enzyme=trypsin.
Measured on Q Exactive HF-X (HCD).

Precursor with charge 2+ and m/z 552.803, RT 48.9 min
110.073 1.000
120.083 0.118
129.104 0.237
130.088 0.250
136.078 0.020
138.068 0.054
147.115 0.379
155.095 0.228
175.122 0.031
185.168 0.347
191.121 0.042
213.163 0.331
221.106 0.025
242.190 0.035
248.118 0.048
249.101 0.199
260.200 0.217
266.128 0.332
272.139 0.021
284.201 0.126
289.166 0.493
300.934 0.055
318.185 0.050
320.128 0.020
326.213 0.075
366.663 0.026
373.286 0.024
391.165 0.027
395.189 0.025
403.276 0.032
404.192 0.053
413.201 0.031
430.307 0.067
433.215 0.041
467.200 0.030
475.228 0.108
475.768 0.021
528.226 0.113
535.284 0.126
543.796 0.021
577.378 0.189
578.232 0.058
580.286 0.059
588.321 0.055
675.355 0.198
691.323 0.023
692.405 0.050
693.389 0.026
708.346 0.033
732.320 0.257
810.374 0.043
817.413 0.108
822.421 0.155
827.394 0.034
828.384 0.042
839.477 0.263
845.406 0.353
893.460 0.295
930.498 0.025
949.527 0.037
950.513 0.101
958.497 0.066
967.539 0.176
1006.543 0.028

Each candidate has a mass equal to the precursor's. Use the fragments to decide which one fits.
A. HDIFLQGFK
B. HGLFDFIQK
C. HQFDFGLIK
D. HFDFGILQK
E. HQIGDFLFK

The answer is C, HQFDFGLIK. Looking at matched b and y ions, we get 3 for A, 3 for B, 15 for C, 3 for D and 5 for E.

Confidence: 99%
Marked peaks: 110.073 is Imm-H, 147.115 is y1, 845.406 is b7, 266.128 is b2, 839.477 is y7, 732.320 is b6, 130.088 is y1-NH3, 129.104 is y1-H2O, 260.200 is y2, 249.101 is b2-NH3, 577.378 is y5, 967.539 is y8, 284.201 is int. GLI, 120.083 is Imm-F, 528.226 is b4, 817.413 is a7, 950.513 is y8-NH3, 430.307 is y4, 958.497 is b8, 692.405 is y6, 318.185 is int. FGL, 248.118 is b2-H2O, 828.384 is b7-NH3, 433.215 is int. DFGL, 949.527 is y8-H2O, 242.190 is y2-H2O, 827.394 is b7-H2O, 413.201 is b3, 467.200 is int. FDFG, 391.165 is int. QFD, 366.663 is b6 2+, 395.189 is b3-H2O, 930.498 is a8, 373.286 is y3, 543.796 is prec-H2O 2+, 320.128 is int. DFG